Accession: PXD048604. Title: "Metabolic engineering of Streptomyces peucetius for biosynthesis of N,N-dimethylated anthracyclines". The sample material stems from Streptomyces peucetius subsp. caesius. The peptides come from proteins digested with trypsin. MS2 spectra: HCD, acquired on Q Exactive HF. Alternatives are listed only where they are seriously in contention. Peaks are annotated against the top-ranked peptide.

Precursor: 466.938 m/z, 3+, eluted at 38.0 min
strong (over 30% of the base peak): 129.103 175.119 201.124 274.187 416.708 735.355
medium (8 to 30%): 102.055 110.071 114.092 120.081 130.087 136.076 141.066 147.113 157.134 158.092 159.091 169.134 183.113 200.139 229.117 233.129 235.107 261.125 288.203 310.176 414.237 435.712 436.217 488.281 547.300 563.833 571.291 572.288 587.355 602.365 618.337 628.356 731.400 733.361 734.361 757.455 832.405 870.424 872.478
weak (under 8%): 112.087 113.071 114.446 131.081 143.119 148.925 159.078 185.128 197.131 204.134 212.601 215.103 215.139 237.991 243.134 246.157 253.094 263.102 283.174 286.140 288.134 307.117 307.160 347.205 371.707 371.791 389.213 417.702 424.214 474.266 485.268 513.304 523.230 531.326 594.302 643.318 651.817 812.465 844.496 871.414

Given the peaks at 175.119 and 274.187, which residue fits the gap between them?
Gap of 99.068 observed, consistent with residue mass 99.068 for valine (V).

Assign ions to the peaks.
175.12 [y1] | 274.19 [y2] | 389.21 [y3] | 488.28 [y4] | 587.36 [y5] | 757.46 [y7] | 872.48 [y8] | 229.12 [b2] | 158.09 [y1-NH3] | 310.18 [b3-H2O] | 201.12 [a2] | 286.14 [int DGL] | 414.24 [int VAKD] | 102.06 [imm E] | 112.09 [imm R-NH3]

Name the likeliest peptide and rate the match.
{"VEVAKDGLVVDVR": "99%"}

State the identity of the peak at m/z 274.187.
The ion observed at m/z 274.187 is y2. It represents the last 2 residues (VR), charge 1+.

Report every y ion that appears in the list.
y1, y2, y3, y4, y5, y7 and y8.